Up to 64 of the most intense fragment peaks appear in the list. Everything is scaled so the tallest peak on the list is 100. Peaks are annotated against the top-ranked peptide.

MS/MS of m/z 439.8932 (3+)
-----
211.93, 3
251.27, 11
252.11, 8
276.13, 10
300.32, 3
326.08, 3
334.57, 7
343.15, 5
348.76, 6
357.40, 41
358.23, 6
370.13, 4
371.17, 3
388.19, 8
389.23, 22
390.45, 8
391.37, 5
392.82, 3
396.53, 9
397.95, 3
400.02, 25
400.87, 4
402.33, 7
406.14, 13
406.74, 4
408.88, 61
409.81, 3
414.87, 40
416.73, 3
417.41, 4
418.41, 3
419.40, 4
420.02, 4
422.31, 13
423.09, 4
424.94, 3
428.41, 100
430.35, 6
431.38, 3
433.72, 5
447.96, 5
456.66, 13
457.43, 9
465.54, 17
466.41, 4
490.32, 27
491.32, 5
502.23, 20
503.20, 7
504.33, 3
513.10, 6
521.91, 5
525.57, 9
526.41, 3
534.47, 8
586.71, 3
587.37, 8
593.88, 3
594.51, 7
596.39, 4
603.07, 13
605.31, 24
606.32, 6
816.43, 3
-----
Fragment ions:
m/z 251.27: b2
m/z 276.13: y2
m/z 357.40: b6 2+
m/z 370.13: b3-H2O
m/z 388.19: b3
m/z 389.23: y3
m/z 406.14: b7-NH3 2+ or b7-H2O 2+
m/z 408.88: y7 2+
m/z 414.87: b7 2+
m/z 465.54: b8 2+ or y8 2+
m/z 490.32: y4
m/z 491.32: y4 iso1
m/z 502.23: b4
m/z 503.20: b4 iso1
m/z 534.47: y9 2+
m/z 603.07: y10 2+
m/z 605.31: y5
m/z 606.32: y5 iso1
m/z 816.43: y7
Plausible peptides:
  IHHNPNDTLTR, almost certain
Monoisotopic mass: 1316.6585 Da
Intensity explained: 49%
Cleavages seen: 8 of 10

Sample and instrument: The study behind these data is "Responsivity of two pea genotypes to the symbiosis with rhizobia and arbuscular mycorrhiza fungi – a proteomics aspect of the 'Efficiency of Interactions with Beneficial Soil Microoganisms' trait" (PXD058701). Sample: Lathyrus oleraceus. The sample: strain: k-3358 (low responsive); material: root; treatment: Rhizobium leguminosarum bv. viciae RCAM 1026 + arbuscular mycorrhizal fungi; time: 4 weeks growth; medium: non-sterile soil. Proteolysis was carried out with trypsin. Tandem mass spectra were obtained on LTQ Orbitrap by means of CID fragmentation. Expect fragment mass errors of up to 0.5 m/z.